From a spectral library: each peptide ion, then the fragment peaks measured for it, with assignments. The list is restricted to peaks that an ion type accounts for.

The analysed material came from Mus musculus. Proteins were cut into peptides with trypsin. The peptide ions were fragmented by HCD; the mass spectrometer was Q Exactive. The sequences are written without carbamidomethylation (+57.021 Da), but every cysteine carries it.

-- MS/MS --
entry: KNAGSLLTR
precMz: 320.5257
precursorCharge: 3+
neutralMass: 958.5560
m/e	int	label
74.060	7	immonium T
84.081	36	immonium K-NH3
86.096	100	immonium L/I
101.107	2	a1
112.086	5	immonium R-NH3
158.091	5	y1-NH3
175.118	23	y1
240.132	3	int(GSL-H2O)
258.144	2	int(GSL)
259.139	4	y2-NH3
276.165	23	y2
371.238	3	y3-H2O
389.248	18	y3
440.223	4	b5-H2O
458.232	6	b5
571.315	1	b6
Match confidence: 99%

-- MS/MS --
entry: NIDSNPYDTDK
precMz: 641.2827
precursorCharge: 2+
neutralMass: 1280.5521
m/e	int	label
129.102	14	y1-H2O
130.085	5	y1-NH3
136.075	4	immonium Y
147.112	9	y1
200.138	100	a2
211.106	4	b2-NH3
217.081	3	int(DT)
228.133	18	b2
233.128	4	int(PY-CO)
261.123	4	int(PY)
262.138	5	y2
326.134	5	b3-NH3
343.159	6	b3
345.173	6	y3-H2O
363.184	13	y3
376.148	11	int(PYD)
477.196	3	int(PYDT)
478.210	13	y4
592.220	10	int(PYDTD)
720.314	7	y6-H2O
738.326	43	y6
852.367	7	y7
939.399	12	y8
1036.408	4	y9-H2O
1054.426	32	y9
Match confidence: 99%

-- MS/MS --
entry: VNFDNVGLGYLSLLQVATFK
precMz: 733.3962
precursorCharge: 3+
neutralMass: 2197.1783
m/e	int	label
214.117	39	b2
228.132	16	int(GLG)
294.180	36	y2
395.228	59	y3
466.263	44	y4
565.332	47	y5
573.226	14	b5-NH3
590.249	15	b5
676.372	33	y6-NH3
693.394	53	y6
729.318	16	b7-NH3
806.472	100	y7
842.396	15	b8-NH3
899.422	55	b9-NH3
916.454	15	b9
919.556	19	y8
1006.590	83	y9
1119.669	15	y10
Match confidence: 90%